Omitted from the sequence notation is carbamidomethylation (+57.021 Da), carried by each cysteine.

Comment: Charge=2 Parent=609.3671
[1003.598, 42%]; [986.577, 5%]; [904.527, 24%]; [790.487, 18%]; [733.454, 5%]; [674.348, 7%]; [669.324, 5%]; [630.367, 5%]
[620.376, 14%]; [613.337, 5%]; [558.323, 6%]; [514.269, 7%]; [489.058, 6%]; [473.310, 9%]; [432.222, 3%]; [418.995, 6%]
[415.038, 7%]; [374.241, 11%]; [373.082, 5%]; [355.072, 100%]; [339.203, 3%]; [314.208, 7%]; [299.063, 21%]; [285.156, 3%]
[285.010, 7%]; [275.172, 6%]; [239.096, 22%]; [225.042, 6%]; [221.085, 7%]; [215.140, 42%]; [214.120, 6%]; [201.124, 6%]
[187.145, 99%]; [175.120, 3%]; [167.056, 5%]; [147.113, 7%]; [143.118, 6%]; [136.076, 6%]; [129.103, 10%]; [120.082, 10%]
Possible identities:
1) TIVNGLFVVQK: secure, 99%
PTMs: none
Formula: C57H96N14O15
Calculated monoisotopic mass: 1216.7180 Da
Backbone bonds with an ion: 8 of 10
Taxon: Homo sapiens
Measured neutral mass: 1216.720 Da
Stretches of unproven order: T1-I2, G5-L6
Assignments:
- a2, 187.145
- b2, 215.140
- y9, 1003.598
- y8, 904.527
- y7, 790.487
- y5, 620.376
- y3, 374.241
- y1-H2O, 129.103
- imm(F), 120.082
- y4, 473.310
- y1, 147.113
- b3, 314.208
- int VN, 214.120
- y2, 275.172
- y9-NH3, 986.577
- int NGL, 285.156

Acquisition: The origin of the sample is Homo sapiens. MS/MS fragmentation: HCD.